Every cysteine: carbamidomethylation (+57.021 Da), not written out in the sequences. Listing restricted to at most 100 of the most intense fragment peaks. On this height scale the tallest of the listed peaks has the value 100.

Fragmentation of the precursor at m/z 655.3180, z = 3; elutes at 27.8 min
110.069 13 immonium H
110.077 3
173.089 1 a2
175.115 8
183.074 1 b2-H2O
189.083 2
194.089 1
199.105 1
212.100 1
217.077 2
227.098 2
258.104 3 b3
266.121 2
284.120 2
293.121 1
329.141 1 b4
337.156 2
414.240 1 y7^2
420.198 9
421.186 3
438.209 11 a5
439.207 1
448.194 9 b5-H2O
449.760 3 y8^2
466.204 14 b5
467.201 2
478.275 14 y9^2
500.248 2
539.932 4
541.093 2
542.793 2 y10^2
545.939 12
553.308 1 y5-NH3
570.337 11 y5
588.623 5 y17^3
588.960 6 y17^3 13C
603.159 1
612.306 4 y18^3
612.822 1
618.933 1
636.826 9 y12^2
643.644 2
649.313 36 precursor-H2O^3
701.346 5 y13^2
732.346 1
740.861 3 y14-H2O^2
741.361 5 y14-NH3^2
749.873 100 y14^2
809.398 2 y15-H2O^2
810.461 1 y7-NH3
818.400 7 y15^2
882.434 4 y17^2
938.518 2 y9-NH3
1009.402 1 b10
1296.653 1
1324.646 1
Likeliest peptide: EAGAHPEGMEGATRPGLQR
ID confidence: confident
Molecular formula: C80H130N28O28S; Calculated monoisotopic mass: 1962.9330 Da; Backbone bonds with an ion: 12 of 18; Species: Homo sapiens; Measured neutral mass: 1962.932 Da

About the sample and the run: Organism: Homo sapiens. MS2 fragmentation method: HCD.